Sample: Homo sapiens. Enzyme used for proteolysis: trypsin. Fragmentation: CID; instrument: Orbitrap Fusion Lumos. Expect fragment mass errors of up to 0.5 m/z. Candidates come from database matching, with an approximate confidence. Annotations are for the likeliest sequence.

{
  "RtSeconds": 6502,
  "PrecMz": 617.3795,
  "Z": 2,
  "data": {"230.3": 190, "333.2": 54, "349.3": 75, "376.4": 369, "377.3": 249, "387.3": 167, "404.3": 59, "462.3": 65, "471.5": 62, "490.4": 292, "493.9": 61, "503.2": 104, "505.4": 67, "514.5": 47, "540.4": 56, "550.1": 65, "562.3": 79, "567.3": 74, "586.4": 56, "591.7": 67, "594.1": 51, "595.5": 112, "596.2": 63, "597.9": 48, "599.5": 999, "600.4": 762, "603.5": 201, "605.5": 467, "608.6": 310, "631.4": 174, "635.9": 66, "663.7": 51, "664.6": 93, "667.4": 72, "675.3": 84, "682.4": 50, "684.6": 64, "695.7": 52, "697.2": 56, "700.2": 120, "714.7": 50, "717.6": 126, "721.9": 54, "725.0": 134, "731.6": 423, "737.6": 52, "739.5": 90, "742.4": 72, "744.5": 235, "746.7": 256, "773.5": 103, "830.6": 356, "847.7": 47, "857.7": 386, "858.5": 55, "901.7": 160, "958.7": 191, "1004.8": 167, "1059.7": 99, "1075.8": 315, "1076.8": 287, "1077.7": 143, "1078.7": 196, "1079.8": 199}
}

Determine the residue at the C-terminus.
R, arginine.

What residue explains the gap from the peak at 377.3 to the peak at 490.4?
That is a gap of 113.1, so it matches leucine or isoleucine (L/I) (residue mass 113.1).

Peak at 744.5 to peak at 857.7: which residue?
The match is leucine or isoleucine (L/I): gap 113.2, residue mass 113.1.

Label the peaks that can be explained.
404.3 (y3), 631.4 (y5), 744.5 (y6), 857.7 (y7), 377.3 (b1), 490.4 (b2), 603.5 (b3), 731.6 (b4), 830.6 (b5), 958.7 (b6), 1059.7 (b7), 387.3 (y3-NH3), 349.3 (a1), 462.3 (a2), 608.6 (p-H2O^2+), 858.5 (y7 isotope)

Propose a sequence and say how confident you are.
[+229.1629]-FLLQVQTR (99%)

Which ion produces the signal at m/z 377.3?
m/z 377.3: b1, the first residue (F), charge 1+.

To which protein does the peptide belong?
Mitogen-activated protein kinase-binding protein 1 (MAPKBP1, O60336), residues 1101 to 1108.

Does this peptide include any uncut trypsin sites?
Zero.